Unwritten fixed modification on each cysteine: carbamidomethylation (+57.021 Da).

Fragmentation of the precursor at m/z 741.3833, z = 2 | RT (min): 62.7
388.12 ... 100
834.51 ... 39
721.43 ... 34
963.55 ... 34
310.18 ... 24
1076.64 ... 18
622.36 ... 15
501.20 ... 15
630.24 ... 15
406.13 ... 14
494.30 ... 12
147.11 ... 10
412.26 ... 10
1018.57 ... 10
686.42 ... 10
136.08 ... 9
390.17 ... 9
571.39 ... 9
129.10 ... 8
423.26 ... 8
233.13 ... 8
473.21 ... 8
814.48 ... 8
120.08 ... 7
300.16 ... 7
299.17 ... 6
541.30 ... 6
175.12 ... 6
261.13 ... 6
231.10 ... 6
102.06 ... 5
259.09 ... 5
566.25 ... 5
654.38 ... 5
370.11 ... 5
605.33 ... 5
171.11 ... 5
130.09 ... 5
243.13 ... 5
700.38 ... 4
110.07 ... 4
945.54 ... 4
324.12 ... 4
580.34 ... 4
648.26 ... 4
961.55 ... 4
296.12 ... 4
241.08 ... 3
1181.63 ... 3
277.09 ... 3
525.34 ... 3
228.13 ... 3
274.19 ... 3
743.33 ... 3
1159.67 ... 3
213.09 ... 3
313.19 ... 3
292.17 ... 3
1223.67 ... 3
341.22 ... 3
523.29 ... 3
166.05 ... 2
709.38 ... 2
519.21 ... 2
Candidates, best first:
  EEM[Oxidation]LEIVQAIYK 99%
Elemental formula: C66H108N14O22S; From protein: Neuron-specific calcium-binding protein hippocalcin (Hpca, P84075)
Fragment assignments: {"a(1)": 102.06, "y(1)-H2O": 129.10, "y(1)-NH3": 130.09, "immonium Y": 136.08, "y(1)": 147.11, "int(VQ)": 228.13, "a(2)": 231.10, "int(M[Oxidation]L-CO)": 233.13, "b(2)-H2O": 241.08, "int(LE)": 243.13, "b(2)": 259.09, "int(M[Oxidation]L)": 261.13, "int(EM[Oxidation])": 277.09, "y(2)-H2O": 292.17, "int(VQA)": 299.17, "y(2)": 310.18, "int(QAI)": 313.19, "int(IVQ)": 341.22, "b(3)-H2O": 388.12, "int(EM[Oxidation]L)": 390.17, "b(3)": 406.13, "int(IVQA)": 412.26, "y(3)": 423.26, "y(4)": 494.30, "b(4)-H2O": 501.20, "b(4)": 519.21, "y(5)-NH3": 605.33, "y(5)": 622.36, "b(5)-H2O": 630.24, "b(5)": 648.26, "parent-CH4SO 2+": 709.38, "y(6)": 721.43, "b(6)-H2O": 743.33, "y(7)": 834.51, "y(8)-H2O": 945.54, "y(8)": 963.55, "y(9)": 1076.64, "y(10)-CH4SO": 1159.67, "y(10)": 1223.67}

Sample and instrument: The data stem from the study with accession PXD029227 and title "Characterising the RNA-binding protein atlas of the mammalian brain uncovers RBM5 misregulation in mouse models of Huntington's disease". The sample derives from Mus musculus. The peptides result from digestion with trypsin. Fragment ions were generated by HCD.